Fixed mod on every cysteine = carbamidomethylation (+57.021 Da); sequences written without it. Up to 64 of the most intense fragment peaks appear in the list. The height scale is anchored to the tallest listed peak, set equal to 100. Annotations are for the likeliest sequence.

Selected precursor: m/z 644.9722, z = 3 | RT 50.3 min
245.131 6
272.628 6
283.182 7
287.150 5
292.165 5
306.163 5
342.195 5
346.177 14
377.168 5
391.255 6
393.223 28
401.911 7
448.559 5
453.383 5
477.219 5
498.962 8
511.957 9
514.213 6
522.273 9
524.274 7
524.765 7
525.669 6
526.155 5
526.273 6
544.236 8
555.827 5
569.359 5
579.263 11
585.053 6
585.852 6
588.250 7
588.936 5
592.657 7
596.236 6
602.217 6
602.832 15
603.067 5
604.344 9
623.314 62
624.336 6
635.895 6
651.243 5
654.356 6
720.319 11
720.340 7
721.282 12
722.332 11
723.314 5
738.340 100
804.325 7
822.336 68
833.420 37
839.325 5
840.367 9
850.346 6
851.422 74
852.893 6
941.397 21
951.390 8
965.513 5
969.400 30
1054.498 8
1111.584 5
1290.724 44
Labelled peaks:
- y3 +FAR, 393.223
- y4 +E, 522.273
- y5 +T, 623.314
- y6 +D, 738.340
- y7 +L, 851.422
- y9 +FL, 1111.584
- b3 +TPF, 346.177
- b4 +M, 477.219
- b7 +TED, 822.336
- b8 +F, 969.400
- y6-H2O, 720.340
- y7-H2O, 833.420
- b7-H2O, 804.325
- b8-H2O, 951.390
- int PFMTED, 721.282
Suggested sequence: TPFMTEDFLLDTEFAR, 99%
PTMs: none; Theoretical neutral mass: 1931.8975 Da; Precursor error: -1.4 ppm; Share of listed intensity explained: 55%; From protein: Uronate isomerase (uxaC, Q8XAI7); Species: Escherichia coli; Observed mass: 1931.895 Da

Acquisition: The study covers Saccharomyces cerevisiae and Escherichia coli str. K-12 substr. W3110. Ball-mill lysis, acetone or methanol/chloroform protein extraction, click-chemistry biotin tagging, enrichment on amino acid-blocked streptavidin beads with DTT elution, FASP tryptic digestion; nanoLC timsTOF Pro in PASEF mode. Experimental condition: extract: newly synthesised protein eluate (amino acid-blocked streptavidin beads). Proteolytic enzyme: trypsin. The mass spectrometer used for acquisition was Bruker Daltonics timsTOF series.